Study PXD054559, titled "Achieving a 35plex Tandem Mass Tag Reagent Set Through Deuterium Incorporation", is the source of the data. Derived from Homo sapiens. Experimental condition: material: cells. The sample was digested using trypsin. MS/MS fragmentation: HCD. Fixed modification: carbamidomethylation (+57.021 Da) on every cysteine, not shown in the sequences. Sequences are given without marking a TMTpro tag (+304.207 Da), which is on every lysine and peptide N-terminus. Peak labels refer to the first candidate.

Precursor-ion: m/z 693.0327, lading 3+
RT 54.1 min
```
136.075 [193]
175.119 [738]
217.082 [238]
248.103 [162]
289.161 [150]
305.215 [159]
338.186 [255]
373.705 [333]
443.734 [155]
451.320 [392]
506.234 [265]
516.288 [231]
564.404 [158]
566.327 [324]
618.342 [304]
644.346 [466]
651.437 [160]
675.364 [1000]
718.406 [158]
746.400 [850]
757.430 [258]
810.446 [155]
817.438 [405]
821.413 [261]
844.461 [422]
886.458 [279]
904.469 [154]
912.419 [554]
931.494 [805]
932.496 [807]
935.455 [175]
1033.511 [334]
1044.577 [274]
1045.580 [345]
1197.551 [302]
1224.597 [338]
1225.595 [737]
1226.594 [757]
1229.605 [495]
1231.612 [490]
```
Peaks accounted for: 175.119 y1; 217.082 internal TD; 289.161 y2; 305.215 tag ion; 516.288 y4; 618.342 b3; 644.346 y5; 675.364 b4; 718.406 a5; 746.400 b5; 757.430 y6; 817.438 b6; 844.461 y7; 886.458 b7-H2O; 904.469 b7; 931.494 y8; 932.496 y8 M+1; 1033.511 b8; 1044.577 y9; 1045.580 y9 M+1
Top candidate: PTDGAASELSSIQNLNR (99%)
Mods: only the fixed ones
Theoretical neutral mass: 2076.0772 Da
Matched intensity: 56%
Protein's organism: Homo sapiens
Observed mass: 2076.076 Da